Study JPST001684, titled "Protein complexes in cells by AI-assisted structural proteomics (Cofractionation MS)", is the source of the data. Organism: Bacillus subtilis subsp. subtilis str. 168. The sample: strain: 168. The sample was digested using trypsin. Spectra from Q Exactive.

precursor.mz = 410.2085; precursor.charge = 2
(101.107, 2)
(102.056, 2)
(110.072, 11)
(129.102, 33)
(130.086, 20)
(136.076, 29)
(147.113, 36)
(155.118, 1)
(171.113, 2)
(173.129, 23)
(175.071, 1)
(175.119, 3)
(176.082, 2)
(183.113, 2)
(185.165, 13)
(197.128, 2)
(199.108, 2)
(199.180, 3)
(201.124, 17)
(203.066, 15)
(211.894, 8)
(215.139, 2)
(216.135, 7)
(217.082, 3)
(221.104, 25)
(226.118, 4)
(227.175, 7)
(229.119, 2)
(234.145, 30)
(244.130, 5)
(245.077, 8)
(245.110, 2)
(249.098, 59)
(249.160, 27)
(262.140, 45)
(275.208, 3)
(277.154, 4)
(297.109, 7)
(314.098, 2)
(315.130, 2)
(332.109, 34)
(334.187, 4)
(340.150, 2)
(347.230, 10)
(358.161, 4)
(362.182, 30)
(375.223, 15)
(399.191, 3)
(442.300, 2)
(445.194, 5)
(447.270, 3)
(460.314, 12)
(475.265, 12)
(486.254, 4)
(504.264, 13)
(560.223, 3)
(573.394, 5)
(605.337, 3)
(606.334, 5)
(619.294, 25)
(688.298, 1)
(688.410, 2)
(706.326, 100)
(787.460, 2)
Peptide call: ISDELDK
Conf.: 99%
PTMs: none; Molecular formula: C34H58N8O15; Calculated monoisotopic mass: 818.4022 Da; Matched intensity: 54%; Protein match: Molybdopterin molybdenumtransferase (moeA, O31703); Species: Bacillus subtilis; Neutral mass: 818.402 Da; Order not shown by the fragments: none
Assignments: y1 +K = 147.113, y2 +D = 262.140, y3 +L = 375.223, y4 +E = 504.264, y5 +D = 619.294, y6 +S = 706.326, b2 +IS = 201.124, b4 +DE = 445.194, y1-H2O = 129.102, y1-NH3 = 130.086, y2-H2O = 244.130, y4-H2O = 486.254, b2-H2O = 183.113, a2 = 173.129, SD-CO internal = 175.071, SD internal = 203.066, DE-CO internal = 217.082, LD internal = 229.119, DE internal = 245.077, SDE-H2O internal = 314.098, SDE internal = 332.109, DEL-H2O internal = 340.150, DEL internal = 358.161, imm K = 101.107, imm E = 102.056